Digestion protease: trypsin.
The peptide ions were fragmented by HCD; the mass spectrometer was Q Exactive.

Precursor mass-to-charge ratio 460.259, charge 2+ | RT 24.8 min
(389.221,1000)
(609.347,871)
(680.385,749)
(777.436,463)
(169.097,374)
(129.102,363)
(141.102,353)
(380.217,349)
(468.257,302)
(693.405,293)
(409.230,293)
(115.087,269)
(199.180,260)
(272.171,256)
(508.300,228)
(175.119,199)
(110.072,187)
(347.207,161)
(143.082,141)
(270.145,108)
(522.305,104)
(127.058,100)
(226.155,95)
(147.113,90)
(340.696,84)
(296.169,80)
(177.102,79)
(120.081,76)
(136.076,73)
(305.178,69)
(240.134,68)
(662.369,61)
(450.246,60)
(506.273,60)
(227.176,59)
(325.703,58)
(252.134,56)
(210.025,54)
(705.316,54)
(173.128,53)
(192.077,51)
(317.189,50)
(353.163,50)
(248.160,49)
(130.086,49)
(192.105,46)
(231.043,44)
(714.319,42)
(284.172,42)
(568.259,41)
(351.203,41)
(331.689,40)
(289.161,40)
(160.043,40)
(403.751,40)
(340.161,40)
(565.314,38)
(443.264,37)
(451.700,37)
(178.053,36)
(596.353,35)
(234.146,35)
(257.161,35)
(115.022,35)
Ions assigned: 175.119 y1, 272.171 y2, 409.230 y3, 508.300 y4, 609.347 y5, 305.178 y5^2, 680.385 y6, 340.696 y6^2, 777.436 y7, 389.221 y7^2, 143.082 b2, 240.134 b3, 296.169 y5-H2O^2, 662.369 y6-H2O, 331.689 y6-H2O^2, 380.217 y7-H2O^2, 115.087 a2, 141.102 AP-CO internal, 169.097 AP internal, 252.134 PAT-H2O internal, 270.145 PAT internal, 506.273 PATVH internal, 110.072 immonium H
Potential peptides:
1. AAPATVHPR: firm, 99%
Modified residues: none
Calculated monoisotopic mass: 918.5035 Da
Measured neutral mass: 918.503 Da
Order not fixed by the main ion series: none